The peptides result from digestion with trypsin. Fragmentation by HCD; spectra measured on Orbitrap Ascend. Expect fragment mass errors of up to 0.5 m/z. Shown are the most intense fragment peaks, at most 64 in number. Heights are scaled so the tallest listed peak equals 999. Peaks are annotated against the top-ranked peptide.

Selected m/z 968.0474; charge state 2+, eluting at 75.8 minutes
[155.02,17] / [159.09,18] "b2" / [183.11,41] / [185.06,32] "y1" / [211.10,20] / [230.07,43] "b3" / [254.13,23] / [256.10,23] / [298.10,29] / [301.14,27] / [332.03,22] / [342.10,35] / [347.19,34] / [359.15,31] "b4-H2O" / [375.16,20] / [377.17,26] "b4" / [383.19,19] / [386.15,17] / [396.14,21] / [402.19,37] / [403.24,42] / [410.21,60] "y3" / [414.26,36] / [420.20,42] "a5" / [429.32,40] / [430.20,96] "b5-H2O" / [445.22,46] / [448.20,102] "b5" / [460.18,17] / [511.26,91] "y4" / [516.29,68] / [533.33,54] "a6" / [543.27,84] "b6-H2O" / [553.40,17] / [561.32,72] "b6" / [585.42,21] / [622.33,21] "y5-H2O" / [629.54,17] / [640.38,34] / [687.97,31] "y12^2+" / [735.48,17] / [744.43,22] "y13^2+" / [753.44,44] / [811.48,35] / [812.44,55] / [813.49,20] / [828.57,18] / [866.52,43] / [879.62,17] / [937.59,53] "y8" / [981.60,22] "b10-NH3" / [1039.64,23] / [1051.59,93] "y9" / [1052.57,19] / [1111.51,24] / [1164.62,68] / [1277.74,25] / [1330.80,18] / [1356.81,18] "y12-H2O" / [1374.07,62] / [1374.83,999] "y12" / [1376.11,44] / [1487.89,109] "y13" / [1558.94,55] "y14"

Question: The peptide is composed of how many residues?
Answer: Number of residues: 18.

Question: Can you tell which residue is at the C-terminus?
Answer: R (arginine).

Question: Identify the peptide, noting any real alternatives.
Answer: TGAFALPILNALLETPQR[Label:13C(6)15N(4)] (confidence 99%)